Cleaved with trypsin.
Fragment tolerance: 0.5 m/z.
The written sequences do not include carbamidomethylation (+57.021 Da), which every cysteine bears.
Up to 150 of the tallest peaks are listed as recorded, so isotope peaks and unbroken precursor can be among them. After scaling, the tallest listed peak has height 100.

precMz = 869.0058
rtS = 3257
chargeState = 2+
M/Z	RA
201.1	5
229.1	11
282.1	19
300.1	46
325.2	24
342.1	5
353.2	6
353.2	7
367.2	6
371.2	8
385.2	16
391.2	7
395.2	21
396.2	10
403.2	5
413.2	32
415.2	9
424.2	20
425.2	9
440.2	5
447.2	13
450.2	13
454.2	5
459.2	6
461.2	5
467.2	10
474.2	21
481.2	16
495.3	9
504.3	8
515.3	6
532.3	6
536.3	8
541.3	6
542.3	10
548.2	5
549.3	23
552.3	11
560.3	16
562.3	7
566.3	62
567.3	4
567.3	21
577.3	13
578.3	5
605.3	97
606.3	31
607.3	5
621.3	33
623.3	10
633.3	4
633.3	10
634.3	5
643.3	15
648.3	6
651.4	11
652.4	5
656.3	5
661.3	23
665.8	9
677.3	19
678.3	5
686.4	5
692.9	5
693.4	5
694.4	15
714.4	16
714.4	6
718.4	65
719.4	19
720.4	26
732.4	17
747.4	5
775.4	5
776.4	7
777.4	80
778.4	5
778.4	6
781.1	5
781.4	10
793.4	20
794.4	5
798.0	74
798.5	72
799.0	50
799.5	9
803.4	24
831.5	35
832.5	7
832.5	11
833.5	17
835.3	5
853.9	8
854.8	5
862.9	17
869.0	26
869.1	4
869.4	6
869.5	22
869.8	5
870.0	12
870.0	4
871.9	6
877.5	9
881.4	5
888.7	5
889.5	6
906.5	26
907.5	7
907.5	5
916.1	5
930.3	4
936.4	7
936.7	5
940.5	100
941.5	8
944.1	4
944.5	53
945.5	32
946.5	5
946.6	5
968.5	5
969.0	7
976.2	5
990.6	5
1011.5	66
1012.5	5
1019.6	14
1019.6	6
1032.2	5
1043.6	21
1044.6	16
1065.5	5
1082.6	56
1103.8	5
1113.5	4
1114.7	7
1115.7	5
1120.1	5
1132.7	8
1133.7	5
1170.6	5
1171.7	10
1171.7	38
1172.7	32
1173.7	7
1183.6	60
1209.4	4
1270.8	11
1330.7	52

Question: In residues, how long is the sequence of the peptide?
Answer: 17 residues in total.

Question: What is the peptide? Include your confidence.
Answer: AAPLNVGAVLILPEGFR, near certain

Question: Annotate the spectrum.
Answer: 605.3: y5, 798.0: y15++, 718.4: y6, 566.3: b6, 944.5: y8, 1171.7: y11, 831.5: y7, 1172.7: y11 13C, 945.5: y8 13C, 606.3: y5 13C, 906.5: b10, 325.2: a4, 549.3: b6-NH3, 1043.6: y9, 793.4: b9, 719.4: y6 13C, 677.3: b8-NH3, 833.5: y16++, 1044.6: y9 13C, 694.4: b8, 1019.6: b11, 450.2: b5-NH3, 1270.8: y12, 623.3: b7, 467.2: b5, 1132.7: b12, 353.2: b4, 832.5: y7 13C, 907.5: b10 13C, 776.4: b9-NH3, 889.5: b10-NH3, 678.3: b8-NH3 13C, 794.4: b9 13C, 775.4: b9-H2O, 548.2: b6-H2O, 1133.7: b12 13C, 567.3: b6 13C